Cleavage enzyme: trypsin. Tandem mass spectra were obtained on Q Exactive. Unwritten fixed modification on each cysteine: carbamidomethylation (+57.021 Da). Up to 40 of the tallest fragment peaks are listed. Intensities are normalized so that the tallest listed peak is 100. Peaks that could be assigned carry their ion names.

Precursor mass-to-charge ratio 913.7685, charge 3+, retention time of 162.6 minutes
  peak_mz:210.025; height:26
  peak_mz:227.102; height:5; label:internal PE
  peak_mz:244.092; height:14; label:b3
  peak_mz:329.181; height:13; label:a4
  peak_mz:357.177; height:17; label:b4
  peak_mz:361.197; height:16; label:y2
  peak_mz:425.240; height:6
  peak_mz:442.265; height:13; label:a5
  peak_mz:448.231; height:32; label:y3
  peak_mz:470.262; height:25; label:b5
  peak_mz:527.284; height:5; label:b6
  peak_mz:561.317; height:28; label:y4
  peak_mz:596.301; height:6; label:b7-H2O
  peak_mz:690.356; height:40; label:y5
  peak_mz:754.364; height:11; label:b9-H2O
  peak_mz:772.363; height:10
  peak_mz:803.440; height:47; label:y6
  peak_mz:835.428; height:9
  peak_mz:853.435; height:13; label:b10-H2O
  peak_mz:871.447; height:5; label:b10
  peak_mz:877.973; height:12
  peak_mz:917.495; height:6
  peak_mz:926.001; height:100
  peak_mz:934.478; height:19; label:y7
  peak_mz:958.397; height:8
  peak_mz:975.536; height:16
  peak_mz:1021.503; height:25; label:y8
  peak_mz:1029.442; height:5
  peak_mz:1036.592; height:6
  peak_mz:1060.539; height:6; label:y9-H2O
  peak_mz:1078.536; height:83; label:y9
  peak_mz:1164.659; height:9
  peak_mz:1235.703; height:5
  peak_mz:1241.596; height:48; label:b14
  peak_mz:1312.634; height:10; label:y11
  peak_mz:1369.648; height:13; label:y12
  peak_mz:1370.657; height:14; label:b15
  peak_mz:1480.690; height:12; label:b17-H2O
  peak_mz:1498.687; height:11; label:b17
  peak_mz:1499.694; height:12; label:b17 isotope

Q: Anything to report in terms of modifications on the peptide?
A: No, there is none to report.

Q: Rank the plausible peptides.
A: AGDLLGSGTVSGPEEGAYGSMLELSWR
ID confidence: 0.99
Other candidates: none in contention

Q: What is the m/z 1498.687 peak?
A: Ion b17 is the peak at m/z 1498.687: the first 17 residues (AGDLLGSGTVSGPEEGA), charge 1+.

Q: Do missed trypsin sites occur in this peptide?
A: No.